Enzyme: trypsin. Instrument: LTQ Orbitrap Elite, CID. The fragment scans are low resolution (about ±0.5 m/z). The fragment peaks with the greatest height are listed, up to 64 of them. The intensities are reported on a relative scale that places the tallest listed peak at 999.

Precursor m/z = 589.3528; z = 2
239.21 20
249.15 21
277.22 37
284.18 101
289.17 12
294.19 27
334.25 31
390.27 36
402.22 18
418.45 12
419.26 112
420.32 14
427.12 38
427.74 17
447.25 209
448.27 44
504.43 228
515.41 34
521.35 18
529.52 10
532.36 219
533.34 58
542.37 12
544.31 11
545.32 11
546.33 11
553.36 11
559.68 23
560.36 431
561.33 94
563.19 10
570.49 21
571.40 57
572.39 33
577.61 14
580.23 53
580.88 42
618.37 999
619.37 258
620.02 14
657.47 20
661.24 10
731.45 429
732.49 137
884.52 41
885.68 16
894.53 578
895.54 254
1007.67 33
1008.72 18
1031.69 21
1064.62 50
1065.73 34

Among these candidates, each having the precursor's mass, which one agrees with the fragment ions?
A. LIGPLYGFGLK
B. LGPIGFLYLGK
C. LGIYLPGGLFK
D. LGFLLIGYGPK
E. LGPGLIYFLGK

C, peptide LGIYLPGGLFK.

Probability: 0.99
Peaks accounted for:
y2-NH3+: 277.22
b3+: 284.18
y2+: 294.19
y3-NH3+: 390.27
a4+: 419.26
b4+: 447.25
b4+ isotope: 448.27
y9++: 504.43
a5+: 532.36
b5-H2O+: 542.37
b5+: 560.36
b5+ isotope: 561.33
y6+: 618.37
y6+ isotope: 619.37
b6+: 657.47
y7+: 731.45
y7+ isotope: 732.49
b9+: 884.52
b9+ isotope: 885.68
y8+: 894.53
y8+ isotope: 895.54
y9+: 1007.67
y9+ isotope: 1008.72
b10+: 1031.69
y10+: 1064.62
y10+ isotope: 1065.73